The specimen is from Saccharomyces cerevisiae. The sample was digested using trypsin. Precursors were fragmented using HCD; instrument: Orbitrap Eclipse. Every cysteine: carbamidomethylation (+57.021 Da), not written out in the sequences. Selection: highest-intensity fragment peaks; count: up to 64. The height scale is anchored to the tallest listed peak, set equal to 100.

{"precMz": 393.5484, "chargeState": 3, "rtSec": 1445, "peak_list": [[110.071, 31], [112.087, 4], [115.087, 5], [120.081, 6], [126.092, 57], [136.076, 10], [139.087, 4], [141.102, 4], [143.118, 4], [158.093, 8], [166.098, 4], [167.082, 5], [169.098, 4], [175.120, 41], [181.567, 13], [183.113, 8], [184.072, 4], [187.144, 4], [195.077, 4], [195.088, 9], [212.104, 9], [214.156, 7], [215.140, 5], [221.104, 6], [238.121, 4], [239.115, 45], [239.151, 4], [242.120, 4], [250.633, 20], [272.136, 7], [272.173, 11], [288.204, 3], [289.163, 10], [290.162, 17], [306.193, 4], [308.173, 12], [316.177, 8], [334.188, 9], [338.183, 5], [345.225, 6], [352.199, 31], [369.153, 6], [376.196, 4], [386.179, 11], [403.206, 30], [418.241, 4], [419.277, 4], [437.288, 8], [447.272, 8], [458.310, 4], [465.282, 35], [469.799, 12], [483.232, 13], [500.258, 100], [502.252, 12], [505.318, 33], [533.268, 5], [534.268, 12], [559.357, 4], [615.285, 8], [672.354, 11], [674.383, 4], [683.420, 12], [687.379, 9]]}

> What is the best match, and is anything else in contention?
HTILVDPNNR - 99%

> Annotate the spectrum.
500.258: y4 | 239.115: b2 | 175.120: y1 | 465.282: b4 | 110.071: imm(H) | 352.199: b3 | 403.206: y3 | 250.633: y4²⁺ | 483.232: y4-NH3 | 386.179: y3-NH3 | 289.163: y2 | 212.104: int(PN) | 334.188: b3-H2O | 437.288: a4 | 447.272: b4-H2O | 615.285: y5 | 158.093: y1-NH3 | 272.136: y2-NH3 | 221.104: b2-H2O | 215.140: int(TI) | 187.144: int(TI-CO) | 112.087: imm(R-NH3) | 242.120: y4-NH3²⁺

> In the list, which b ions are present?
b2, b3 and b4.

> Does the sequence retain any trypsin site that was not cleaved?
Missed sites: 0.

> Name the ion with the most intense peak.
The annotation at m/z 500.258 is y4, which stands for the last 4 residues (PNNR), charge 1+.

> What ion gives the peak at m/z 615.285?
m/z 615.285 is y5: the last 5 residues (DPNNR), charge 1+.